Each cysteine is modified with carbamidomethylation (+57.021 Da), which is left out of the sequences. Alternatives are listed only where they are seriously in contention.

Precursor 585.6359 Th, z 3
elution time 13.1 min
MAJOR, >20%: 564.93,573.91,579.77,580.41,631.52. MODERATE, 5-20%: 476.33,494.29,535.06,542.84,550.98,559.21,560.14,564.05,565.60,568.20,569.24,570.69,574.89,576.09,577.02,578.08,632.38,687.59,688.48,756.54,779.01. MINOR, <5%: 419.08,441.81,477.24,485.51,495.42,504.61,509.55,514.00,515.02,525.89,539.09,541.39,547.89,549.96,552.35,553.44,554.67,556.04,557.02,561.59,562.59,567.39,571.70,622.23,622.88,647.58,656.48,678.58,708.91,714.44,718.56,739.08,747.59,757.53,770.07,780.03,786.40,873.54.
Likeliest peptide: EGGHLPPGHSVQDGVLR [0.99]
Chemical formula: C75H119N25O24
Precursor mass error: -0.1 ppm
Matched intensity: 42%
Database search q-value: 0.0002
Taxon: Equus caballus
Observed mass: 1753.886 Da
Assigned peaks: b5-H2O or b10-H2O++ (476.33), b5 (494.29), b5 13C (495.42), y16+++ (542.84), y11-H2O++ (573.91), p-H2O+++ (579.77), y12++ (631.52), b7 (688.48), y14++ (756.54), y8 (873.54)

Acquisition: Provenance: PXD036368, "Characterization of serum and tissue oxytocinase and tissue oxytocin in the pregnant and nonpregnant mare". The sample was obtained from Equus caballus. Proteins were subjected to digestion with trypsin. The mass spectrometer was Orbitrap Fusion. MS2 resolution: low (0.5 m/z tolerance).